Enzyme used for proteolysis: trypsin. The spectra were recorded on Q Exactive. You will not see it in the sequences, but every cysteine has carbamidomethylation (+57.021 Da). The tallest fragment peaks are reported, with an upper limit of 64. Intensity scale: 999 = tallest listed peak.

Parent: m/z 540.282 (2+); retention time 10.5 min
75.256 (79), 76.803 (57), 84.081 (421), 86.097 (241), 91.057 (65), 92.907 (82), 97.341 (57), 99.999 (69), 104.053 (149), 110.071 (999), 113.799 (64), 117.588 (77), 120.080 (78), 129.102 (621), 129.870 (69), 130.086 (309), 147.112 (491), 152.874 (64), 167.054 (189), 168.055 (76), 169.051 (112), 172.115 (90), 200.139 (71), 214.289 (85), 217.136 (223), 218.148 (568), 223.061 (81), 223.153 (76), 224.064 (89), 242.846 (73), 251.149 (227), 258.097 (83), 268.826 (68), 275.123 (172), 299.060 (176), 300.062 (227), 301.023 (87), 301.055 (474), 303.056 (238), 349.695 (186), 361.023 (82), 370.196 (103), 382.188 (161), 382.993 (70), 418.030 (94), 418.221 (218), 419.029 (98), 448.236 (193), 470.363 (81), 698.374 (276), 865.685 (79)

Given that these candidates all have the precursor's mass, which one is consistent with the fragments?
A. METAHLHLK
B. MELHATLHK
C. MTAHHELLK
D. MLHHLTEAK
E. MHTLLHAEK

MLHHLTEAK, option D.

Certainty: very strong
What each peak is: 147.112 -> y1, 218.148 -> y2, 448.236 -> y4, 698.374 -> y6, 349.695 -> y6++, 418.221 -> y7++, 382.188 -> b3, 129.102 -> y1-H2O, 130.086 -> y1-NH3, 200.139 -> y2-H2O, 217.136 -> a2, 223.153 -> int(LH-CO), 251.149 -> int(LH), 275.123 -> int(HH), 84.081 -> K-NH3 immonium, 86.097 -> L/I immonium, 104.053 -> M immonium, 110.071 -> H immonium